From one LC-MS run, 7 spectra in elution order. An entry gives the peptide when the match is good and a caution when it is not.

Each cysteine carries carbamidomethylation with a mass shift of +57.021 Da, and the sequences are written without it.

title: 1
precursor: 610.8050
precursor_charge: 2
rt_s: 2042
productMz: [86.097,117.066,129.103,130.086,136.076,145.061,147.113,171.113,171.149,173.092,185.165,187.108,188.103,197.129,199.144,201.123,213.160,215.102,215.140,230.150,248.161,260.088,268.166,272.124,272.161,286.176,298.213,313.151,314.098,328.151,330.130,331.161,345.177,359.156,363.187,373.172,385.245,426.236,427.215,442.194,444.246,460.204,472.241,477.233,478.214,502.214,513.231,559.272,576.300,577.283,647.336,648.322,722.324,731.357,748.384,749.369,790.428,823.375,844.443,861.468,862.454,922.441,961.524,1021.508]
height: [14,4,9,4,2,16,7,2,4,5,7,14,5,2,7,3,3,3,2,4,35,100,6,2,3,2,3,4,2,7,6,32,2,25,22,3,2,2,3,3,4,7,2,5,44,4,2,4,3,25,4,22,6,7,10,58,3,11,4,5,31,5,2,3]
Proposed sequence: SGDVITAVN[+0.9840]DTK, probability 0.95
Modifications: deamidation on N9
Order not fixed by the main ion series: S1-G2
Assignments: 86.097 is Imm-L/I, 117.066 is a2, 129.103 is y1-H2O, 130.086 is y1-NH3, 145.061 is b2, 147.113 is y1, 171.113 is AV internal, 173.092 is TA internal, 185.165 is VI-CO internal, 187.108 is DV-CO internal, 197.129 is IT-H2O internal, 213.160 is VI internal, 215.102 is DV internal, 215.140 is IT internal, 230.150 is y2-H2O, 248.161 is y2, 260.088 is b3, 268.166 is ITA-H2O internal, 272.124 is GDV internal, 272.161 is TAV internal, 286.176 is ITA internal, 330.130 is VN[+0.9840]D internal, 331.161 is a4, 345.177 is y3-H2O, 359.156 is b4, 363.187 is y3, 385.245 is VITA internal, 444.246 is a5, 460.204 is y4-H2O, 472.241 is b5, 478.214 is y4, 559.272 is y5-H2O, 577.283 is y5, 648.322 is y6, 731.357 is y7-H2O, 749.369 is y7, 844.443 is y8-H2O, 862.454 is y8, 961.524 is y9

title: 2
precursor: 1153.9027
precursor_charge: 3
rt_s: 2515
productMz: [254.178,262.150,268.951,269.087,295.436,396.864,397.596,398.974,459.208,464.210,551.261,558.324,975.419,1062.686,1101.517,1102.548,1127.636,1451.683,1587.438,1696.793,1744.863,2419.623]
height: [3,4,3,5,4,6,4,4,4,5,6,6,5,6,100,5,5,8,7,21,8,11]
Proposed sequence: KATEKPNSLFSDEDKAPAAQEVPPQLSDSDSR at M+2, probability 0.60
Assignments: 262.150 is y2, 464.210 is y4, 551.261 is y10++, 558.324 is b5, 1101.517 is y10

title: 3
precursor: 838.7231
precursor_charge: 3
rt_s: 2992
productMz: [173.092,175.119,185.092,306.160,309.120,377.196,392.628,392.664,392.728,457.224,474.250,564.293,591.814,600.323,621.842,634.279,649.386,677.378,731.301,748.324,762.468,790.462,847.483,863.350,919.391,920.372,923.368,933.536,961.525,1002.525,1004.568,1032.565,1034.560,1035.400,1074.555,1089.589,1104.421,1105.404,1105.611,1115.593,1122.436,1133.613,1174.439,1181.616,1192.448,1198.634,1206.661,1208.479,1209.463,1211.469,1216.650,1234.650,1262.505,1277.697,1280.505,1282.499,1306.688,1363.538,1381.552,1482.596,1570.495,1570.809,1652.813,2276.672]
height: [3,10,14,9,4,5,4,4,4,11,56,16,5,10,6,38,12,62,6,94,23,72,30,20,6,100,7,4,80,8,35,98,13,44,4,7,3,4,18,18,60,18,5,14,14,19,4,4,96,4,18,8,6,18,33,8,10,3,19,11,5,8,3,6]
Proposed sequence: RPYFIIGNATTASSDGN[+0.9840]NCPAMR, probability 0.99
Modifications: deamidation on N17
Order not fixed by the main ion series: R1-F4
Assignments: 173.092 is AT internal, 175.119 is y1, 306.160 is y2, 377.196 is y3, 457.224 is y4-NH3, 474.250 is y4, 564.293 is b4, 634.279 is y5, 649.386 is a5, 677.378 is b5, 731.301 is y6-NH3, 748.324 is y6, 762.468 is a6, 790.462 is b6, 847.483 is b7, 863.350 is y7, 919.391 is y18++, 920.372 is y8, 933.536 is a8, 961.525 is b8, 1004.568 is a9, 1032.565 is b9, 1035.400 is y9, 1104.421 is y10-H2O, 1105.404 is y10-NH3, 1105.611 is a10, 1115.593 is b10-H2O, 1122.436 is y10, 1133.613 is b10, 1192.448 is y11-NH3, 1206.661 is a11, 1209.463 is y11, 1216.650 is b11-H2O, 1234.650 is b11, 1280.505 is y12, 1363.538 is y13-H2O, 1381.552 is y13, 1482.596 is y14

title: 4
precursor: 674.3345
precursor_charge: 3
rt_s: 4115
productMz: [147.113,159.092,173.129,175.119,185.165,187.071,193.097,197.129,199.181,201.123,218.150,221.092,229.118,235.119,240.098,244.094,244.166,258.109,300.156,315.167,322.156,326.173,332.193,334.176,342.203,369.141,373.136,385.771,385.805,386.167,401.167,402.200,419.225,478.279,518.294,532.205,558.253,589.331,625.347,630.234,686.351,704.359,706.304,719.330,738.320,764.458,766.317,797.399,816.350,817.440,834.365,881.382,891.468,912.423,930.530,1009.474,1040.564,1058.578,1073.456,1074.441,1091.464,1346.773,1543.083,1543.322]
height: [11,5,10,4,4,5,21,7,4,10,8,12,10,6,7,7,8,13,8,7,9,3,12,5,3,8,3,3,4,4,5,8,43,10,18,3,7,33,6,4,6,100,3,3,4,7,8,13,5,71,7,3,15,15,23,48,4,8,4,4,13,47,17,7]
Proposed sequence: GYIDQEGAEQIIDAVSNAK, probability 0.99
Modifications: none
Order not fixed by the main ion series: G1-Y2, D4-E6, G7-A8
Assignments: 147.113 is y1, 187.071 is EG internal, 193.097 is a2, 201.123 is y2-NH3, 218.150 is y2, 221.092 is b2, 229.118 is ID internal, 240.098 is QE-H2O internal, 244.094 is DQ internal, 258.109 is QE internal, 300.156 is IDA internal, 315.167 is y3-NH3, 332.193 is y3, 334.176 is b3, 342.203 is IID internal, 373.136 is DQE internal, 386.167 is QEGA internal, 402.200 is y4-NH3, 419.225 is y4, 518.294 is y5, 589.331 is y6, 686.351 is y7-H2O, 704.359 is y7, 706.304 is b6, 816.350 is b8-H2O, 817.440 is y8, 834.365 is b8, 930.530 is y9, 1058.578 is y10, 1073.456 is b10-H2O, 1074.441 is b10-NH3, 1091.464 is b10

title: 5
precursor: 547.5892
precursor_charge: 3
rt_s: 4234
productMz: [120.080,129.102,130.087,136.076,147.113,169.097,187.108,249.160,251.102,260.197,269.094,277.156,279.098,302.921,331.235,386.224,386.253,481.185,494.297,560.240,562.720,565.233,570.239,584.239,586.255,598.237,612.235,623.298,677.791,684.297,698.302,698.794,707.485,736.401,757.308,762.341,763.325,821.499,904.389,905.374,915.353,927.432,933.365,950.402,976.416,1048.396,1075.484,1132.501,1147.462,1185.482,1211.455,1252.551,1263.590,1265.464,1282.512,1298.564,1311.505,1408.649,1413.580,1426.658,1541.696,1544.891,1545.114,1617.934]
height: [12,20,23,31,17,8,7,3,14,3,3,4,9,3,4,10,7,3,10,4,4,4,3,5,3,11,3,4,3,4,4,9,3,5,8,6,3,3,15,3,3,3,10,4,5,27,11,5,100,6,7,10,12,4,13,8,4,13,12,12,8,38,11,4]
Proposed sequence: VDYLLDQFDYAIK + a calcium ion in place of two protons (+37.947 Da) (site open), probability 0.90
Assignments: 120.080 is Imm-F, 129.102 is y1-H2O, 130.087 is y1-NH3, 136.076 is Imm-Y, 147.113 is y1, 187.108 is a2, 249.160 is YL-CO internal, 251.102 is DY-CO internal, 260.197 is y2, 277.156 is YL internal, 279.098 is DY internal, 331.235 is y3, 494.297 is y4, 623.298 is y10-H2O++, 757.308 is b6, 762.341 is y12-H2O++, 1132.501 is y9-H2O, 1147.462 is b9, 1263.590 is y10, 1408.649 is y11-H2O, 1426.658 is y11, 1541.696 is y12

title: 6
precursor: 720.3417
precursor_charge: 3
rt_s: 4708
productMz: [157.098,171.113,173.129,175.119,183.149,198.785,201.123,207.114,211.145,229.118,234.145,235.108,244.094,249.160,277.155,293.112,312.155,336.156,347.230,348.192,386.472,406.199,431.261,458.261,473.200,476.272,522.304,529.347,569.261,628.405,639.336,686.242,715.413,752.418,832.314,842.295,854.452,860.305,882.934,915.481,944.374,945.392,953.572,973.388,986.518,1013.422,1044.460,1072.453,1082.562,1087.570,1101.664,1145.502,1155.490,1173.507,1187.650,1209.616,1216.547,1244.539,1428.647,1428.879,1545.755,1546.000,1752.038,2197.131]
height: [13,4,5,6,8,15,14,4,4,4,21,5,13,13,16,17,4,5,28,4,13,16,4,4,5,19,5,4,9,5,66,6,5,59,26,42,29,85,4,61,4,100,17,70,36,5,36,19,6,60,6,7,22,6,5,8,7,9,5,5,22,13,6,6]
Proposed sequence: AADQYDSSIVTAYLYELSK and a sodium ion in place of a proton (+21.982 Da), position not fixed by the fragments, probability 0.90
Assignments: 173.129 is SI-CO internal, 201.123 is SI internal, 207.114 is AY-CO internal, 234.145 is y2, 235.108 is AY internal, 244.094 is DQ internal, 249.160 is YL-CO internal, 277.155 is YL internal, 293.112 is YE internal, 336.156 is TAY internal, 347.230 is y3, 348.192 is AYL internal, 406.199 is LYE internal, 458.261 is y4-H2O, 476.272 is y4, 569.261 is YLYE internal, 639.336 is y5, 686.242 is b6, 752.418 is y6, 832.314 is a8, 842.295 is b8-H2O, 860.305 is b8, 915.481 is y7, 945.392 is a9, 973.388 is b9, 986.518 is y8, 1044.460 is a10, 1072.453 is b10, 1087.570 is y9, 1145.502 is a11, 1155.490 is b11-H2O, 1173.507 is b11, 1216.547 is a12, 1244.539 is b12

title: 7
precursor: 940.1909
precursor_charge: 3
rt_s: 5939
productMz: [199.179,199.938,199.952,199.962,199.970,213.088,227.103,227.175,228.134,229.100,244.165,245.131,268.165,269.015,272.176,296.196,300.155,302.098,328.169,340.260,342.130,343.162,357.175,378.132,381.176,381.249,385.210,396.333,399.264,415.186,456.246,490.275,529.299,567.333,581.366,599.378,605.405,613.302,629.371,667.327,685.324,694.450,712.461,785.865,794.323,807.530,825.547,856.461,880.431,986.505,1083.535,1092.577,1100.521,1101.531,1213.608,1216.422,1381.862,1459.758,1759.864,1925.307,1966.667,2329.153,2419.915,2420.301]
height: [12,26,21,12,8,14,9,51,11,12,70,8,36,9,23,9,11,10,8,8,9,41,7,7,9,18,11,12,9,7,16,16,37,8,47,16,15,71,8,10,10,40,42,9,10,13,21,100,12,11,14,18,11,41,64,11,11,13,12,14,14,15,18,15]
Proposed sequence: LLITASLLPDPAVWILDEPMVGLDPK at M+2, probability 0.90
Modifications: none
Order not fixed by the main ion series: T4-S6, P9-I15, D17-E18, P19-V21, G22-D24, P25-K26
Assignments: 199.179 is a2, 213.088 is PD internal, 227.103 is EP internal, 227.175 is b2, 229.100 is PM internal, 244.165 is y2, 268.165 is PAV internal, 328.169 is PMV internal, 340.260 is b3, 342.130 is DEP internal, 381.176 is PDPA internal, 385.210 is VGLD internal, 529.299 is y5, 567.333 is PAVWI internal, 581.366 is b6-H2O, 599.378 is b6, 613.302 is PMVGLD internal, 694.450 is b7-H2O, 712.461 is b7, 807.530 is b8-H2O, 825.547 is b8, 856.461 is y8, 1100.521 is y10, 1101.531 is y10 M+1, 1213.608 is y11

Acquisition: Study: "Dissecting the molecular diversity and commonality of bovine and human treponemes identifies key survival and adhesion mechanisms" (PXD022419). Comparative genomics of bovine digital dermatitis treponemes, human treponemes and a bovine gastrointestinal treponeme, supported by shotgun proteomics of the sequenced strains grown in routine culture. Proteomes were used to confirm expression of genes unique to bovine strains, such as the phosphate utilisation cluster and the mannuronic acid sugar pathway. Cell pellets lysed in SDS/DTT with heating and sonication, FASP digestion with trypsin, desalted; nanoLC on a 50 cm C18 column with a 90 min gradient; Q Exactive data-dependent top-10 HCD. Sample conditions: organism: Treponema phagedenis; material: cell pellet. Digest: trypsin. Recorded on Q Exactive.